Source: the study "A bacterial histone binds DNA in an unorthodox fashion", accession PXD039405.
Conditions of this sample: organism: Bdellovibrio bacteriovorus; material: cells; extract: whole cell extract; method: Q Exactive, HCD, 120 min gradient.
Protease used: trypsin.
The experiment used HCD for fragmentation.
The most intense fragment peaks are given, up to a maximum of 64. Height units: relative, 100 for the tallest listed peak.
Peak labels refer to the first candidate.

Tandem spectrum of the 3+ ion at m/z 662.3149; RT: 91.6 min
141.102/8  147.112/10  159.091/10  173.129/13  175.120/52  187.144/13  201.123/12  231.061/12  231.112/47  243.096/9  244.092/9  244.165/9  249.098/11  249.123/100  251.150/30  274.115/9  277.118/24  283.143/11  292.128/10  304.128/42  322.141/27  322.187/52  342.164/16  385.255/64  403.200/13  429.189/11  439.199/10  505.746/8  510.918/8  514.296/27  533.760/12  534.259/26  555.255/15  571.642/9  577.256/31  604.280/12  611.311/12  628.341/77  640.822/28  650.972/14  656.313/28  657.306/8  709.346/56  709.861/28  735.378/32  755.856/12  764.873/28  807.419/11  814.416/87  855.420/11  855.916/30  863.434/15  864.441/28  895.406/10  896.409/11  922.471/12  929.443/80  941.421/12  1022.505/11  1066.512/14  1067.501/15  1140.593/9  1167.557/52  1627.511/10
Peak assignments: {"175.120": "y(1)", "385.255": "y(3)", "514.296": "y(4)", "628.341": "y(5)", "814.416": "y(6)", "929.443": "y(7)", "1066.512": "y(8)", "533.760": "y(8)²⁺", "1167.557": "y(9)", "640.822": "y(10)²⁺", "709.346": "y(11)²⁺", "277.118": "b(2)", "611.311": "y(5)-NH3", "764.873": "y(12)-NH3²⁺", "577.256": "b(9)-H2O²⁺", "249.123": "a(2)", "656.313": "precursor-H2O³⁺", "244.092": "int NE", "251.150": "int HL", "292.128": "int YQ", "429.189": "int YQH", "439.199": "int FYQ", "159.091": "imm W"}
Assignment: EFYQHLTHDWNEPLR
Conf.: firm, 99%
Monoisotopic mass: 1983.9228 Da | Explained intensity: 56% | Observed mass: 1983.923 Da | Residues whose order the peaks leave open: E1-F2, Y3-Q4, P13-L14